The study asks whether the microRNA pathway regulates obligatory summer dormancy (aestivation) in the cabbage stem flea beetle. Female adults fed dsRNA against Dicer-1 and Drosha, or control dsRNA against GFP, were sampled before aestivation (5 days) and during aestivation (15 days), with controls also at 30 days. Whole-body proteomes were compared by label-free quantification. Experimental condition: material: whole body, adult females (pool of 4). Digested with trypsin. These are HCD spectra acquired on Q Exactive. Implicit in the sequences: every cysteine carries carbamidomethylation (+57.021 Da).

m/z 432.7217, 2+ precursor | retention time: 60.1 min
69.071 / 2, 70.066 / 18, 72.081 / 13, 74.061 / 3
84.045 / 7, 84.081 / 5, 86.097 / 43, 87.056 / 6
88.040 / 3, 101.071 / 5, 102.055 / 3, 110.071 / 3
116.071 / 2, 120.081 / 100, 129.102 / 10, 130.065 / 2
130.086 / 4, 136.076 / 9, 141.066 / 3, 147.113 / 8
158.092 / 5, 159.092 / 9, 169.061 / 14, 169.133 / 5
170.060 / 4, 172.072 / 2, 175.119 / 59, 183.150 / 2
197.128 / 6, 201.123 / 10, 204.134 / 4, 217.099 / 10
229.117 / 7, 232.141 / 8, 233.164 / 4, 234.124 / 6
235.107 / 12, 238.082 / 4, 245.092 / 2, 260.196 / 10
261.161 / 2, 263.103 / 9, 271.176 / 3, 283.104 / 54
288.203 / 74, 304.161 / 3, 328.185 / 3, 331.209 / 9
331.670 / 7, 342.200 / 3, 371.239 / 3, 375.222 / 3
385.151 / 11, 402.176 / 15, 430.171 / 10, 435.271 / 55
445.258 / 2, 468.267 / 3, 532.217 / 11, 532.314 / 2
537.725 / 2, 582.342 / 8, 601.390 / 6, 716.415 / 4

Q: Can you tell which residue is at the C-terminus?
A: That is arginine (R).

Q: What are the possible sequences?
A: (pyro)-QGNFFLR (secure, 98%)

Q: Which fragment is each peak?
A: a1 at 84.045; immonium L/I at 86.097; immonium N at 87.056; immonium Q at 101.071; immonium F at 120.081; a2 at 141.066; y1-NH3 at 158.092; b2 at 169.061; GN internal at 172.072; y1 at 175.119; FL-CO internal at 233.164; FL internal at 261.161; y2-NH3 at 271.176; b3 at 283.104; y2 at 288.203; a4 at 402.176; b4 at 430.171; y3 at 435.271; y4 at 582.342

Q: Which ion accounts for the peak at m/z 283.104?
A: The signal at m/z 283.104 corresponds to b3, namely the first 3 residues (QGN), charge 1+.

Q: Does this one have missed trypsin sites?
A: It has none.

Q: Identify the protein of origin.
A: Eukaryotic translation initiation factor 3 subunit C (PSYICH_LOCUS3483, A0A9P0CEL0), residues 849 to 855.

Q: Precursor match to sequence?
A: With a calculated m/z of 432.7218, the error comes to -0.2 ppm.